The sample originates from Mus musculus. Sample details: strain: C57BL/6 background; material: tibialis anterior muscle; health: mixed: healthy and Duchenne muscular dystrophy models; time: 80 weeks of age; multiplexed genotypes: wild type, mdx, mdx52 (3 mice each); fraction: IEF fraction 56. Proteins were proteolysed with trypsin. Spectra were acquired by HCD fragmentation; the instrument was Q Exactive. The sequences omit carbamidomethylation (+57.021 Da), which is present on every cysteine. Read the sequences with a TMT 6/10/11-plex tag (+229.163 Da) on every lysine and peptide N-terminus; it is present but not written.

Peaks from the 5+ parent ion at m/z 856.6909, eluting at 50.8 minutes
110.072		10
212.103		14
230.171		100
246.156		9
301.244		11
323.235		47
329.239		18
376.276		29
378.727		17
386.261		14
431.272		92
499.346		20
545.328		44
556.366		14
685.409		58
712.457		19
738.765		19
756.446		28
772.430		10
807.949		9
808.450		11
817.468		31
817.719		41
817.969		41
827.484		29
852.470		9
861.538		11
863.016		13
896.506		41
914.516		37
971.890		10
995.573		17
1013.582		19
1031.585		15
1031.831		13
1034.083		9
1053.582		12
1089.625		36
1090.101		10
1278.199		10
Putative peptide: VGLGEAASVPGTVKPEDKLEAPELDLDSELRK
Match probability: 99%
Elemental formula: C178[13C]16H324N42[15N]4O60; Monoisotopic mass: 4278.4134 Da; Precursor mass error: +1.1 ppm; Intensity explained: 73%; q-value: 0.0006; Stretches of unproven order: P10-K14, P15-D17, K18-E20, P22-D25, L26-D27, S28-E29, L30-R31
Peak labels: 230.17: tag ion, 301.24: a1, 323.24: y3++, 329.24: b1, 376.28: y1, 386.26: b2, 431.27: y5++, 499.35: b3, 545.33: y7++, 556.37: b4, 685.41: b5, 712.46: internal-PGTVK, 738.77: y15+++, 756.45: b6, 772.43: y11++, 807.95: y12++, 808.45: y12++ isotope, 827.48: b7, 852.47: y18+++, 861.54: y5, 863.02: b14++, 896.51: b8-H2O, 914.52: b8, 995.57: b9-H2O, 1013.58: b9, 1278.20: y18++